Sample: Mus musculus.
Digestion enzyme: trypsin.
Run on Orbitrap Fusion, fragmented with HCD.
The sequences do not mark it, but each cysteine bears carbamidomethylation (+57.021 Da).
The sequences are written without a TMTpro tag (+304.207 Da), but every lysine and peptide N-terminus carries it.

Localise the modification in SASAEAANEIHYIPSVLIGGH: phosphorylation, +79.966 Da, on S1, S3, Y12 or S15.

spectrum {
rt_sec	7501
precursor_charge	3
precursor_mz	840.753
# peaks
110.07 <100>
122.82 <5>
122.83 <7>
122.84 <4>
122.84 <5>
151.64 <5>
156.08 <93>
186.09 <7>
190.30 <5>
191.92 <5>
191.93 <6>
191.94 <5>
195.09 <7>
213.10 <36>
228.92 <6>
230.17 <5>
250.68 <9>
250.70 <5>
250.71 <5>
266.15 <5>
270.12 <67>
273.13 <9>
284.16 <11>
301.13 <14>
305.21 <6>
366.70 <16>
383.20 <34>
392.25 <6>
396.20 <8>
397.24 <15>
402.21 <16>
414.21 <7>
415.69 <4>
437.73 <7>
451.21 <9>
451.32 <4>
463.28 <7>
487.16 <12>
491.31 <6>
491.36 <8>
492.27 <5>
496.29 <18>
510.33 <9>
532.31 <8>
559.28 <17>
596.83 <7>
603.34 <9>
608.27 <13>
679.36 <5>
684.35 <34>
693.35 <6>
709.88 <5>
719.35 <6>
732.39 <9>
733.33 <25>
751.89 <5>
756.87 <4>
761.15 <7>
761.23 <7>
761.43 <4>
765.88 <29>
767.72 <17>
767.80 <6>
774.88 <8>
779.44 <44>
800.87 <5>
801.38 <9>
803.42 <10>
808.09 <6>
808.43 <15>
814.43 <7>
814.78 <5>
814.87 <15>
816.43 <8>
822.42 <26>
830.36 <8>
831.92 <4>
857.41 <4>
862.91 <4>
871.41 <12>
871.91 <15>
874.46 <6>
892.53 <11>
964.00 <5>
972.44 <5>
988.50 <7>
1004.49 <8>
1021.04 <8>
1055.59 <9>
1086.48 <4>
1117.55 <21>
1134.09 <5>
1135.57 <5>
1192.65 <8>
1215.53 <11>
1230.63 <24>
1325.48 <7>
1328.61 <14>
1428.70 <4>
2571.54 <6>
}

S3 fits b1 at 392.25 and b2 at 463.28; the alternative, S1, fails to. Modification at S3 explains b11++ at 733.33, b9 at 1215.53 and b10 at 1328.61; modification at Y12 does not. S3, not S15, is consistent with b11++ at 733.33, y8 at 779.44 and b12++ at 814.87. It is on S3, making the peptide SAS(+79.97)AEAANEIHYIPSVLIGGH.

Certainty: good, 95%
What each peak is: y1 156.08, y2 213.10, y3 270.12, y4 383.20, y5 496.29, y8 779.44, y9 892.53, y10 1055.59, y11 1192.65, y11++ 596.83, b1 392.25, b2 463.28, b5 830.36, b7 972.44, b8 1086.48, b9 1215.53, b10 1328.61, b11++ 733.33, b12++ 814.87, b13++ 871.41, y2-H2O 195.09, y8-H2O 761.43, b3-H3PO4 532.31, b4-H3PO4 603.34, b5-H3PO4 732.39, b6-H3PO4 803.42, b7-H3PO4 874.46, b8-H3PO4 988.50, b9-H3PO4 1117.55, b10-H3PO4 1230.63, b11-H3PO4++ 684.35, b12-H3PO4++ 765.88, b13-H3PO4++ 822.42, b16-H3PO4++ 964.00, precursor-H3PO4+++ 808.09, AN internal 186.09, PSV-H2O internal 266.15, HY-CO internal 273.13, PSV internal 284.16, HY internal 301.13, IPSV internal 397.24, IHY internal 414.21, PSVLI internal 510.33, imm(H) 110.07, cleaved tag 305.21, precursor-H3PO4+++ 13C 808.43, b13++ 13C 871.91